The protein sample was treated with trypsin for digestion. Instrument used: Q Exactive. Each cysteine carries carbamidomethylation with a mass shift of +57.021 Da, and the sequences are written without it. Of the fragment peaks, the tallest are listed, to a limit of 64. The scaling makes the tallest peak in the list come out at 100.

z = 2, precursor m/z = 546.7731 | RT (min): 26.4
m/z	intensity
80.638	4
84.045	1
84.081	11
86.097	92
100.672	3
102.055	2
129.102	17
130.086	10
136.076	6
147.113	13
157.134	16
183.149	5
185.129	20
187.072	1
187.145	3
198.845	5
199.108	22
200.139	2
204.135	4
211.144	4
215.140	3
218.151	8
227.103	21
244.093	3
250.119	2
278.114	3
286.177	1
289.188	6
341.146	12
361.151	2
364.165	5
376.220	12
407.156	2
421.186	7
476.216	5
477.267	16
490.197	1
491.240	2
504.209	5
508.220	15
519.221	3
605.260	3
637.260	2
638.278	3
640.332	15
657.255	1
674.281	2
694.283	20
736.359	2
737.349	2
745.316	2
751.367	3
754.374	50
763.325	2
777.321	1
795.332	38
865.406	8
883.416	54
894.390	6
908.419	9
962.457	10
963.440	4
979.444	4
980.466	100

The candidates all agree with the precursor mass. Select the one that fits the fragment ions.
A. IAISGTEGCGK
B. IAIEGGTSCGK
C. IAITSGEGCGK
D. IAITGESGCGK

Which one? D, IAITGESGCGK.

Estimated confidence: confident
Ion assignments:
m/z 84.05: immonium E-H2O
m/z 84.08: immonium K-NH3
m/z 86.10: immonium L/I
m/z 102.06: immonium E
m/z 129.10: y1-H2O
m/z 130.09: y1-NH3
m/z 147.11: y1
m/z 157.13: a2
m/z 185.13: b2
m/z 204.14: y2
m/z 286.18: internal AIT
m/z 364.17: y3
m/z 421.19: y4
m/z 508.22: y5
m/z 637.26: y6
m/z 694.28: y7
m/z 777.32: y8-H2O
m/z 795.33: y8
m/z 908.42: y9
m/z 979.44: y10
Looks chimeric with: IPENYTSAAK (2+, m/z 547.28): b2 211.14, y2 218.15, y3 289.19, y4 376.22, y5 477.27, y6 640.33, y7 754.37, y8 883.42, y9 980.47